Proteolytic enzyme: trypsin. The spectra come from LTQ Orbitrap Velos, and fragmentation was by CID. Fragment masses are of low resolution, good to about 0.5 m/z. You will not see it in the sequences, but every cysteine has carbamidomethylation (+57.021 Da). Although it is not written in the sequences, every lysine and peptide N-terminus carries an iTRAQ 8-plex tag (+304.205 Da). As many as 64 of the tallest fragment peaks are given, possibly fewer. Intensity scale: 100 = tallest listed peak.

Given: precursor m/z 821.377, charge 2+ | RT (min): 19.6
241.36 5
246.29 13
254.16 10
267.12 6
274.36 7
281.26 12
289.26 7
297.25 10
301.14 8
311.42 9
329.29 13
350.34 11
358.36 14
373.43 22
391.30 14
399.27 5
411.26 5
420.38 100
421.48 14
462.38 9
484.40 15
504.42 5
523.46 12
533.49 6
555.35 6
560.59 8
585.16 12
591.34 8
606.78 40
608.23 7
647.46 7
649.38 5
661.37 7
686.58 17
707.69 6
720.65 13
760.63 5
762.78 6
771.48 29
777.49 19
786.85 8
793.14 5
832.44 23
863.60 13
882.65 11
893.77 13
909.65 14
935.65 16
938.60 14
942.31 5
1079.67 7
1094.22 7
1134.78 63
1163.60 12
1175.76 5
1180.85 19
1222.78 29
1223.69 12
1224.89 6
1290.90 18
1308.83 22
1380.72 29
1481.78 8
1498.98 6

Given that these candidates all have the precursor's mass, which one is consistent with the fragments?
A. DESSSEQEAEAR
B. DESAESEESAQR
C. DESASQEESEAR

Best fit: C

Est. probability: 98%
Fragment ions: 246.29: y2; 358.36: y3-NH3; 420.38: b1; 421.48: b1 13C; 462.38: y4; 591.34: y5; 707.69: b4; 720.65: y6; 935.65: y8; 1163.60: b8-NH3; 1180.85: b8; 1222.78: y11; 1223.69: y11 13C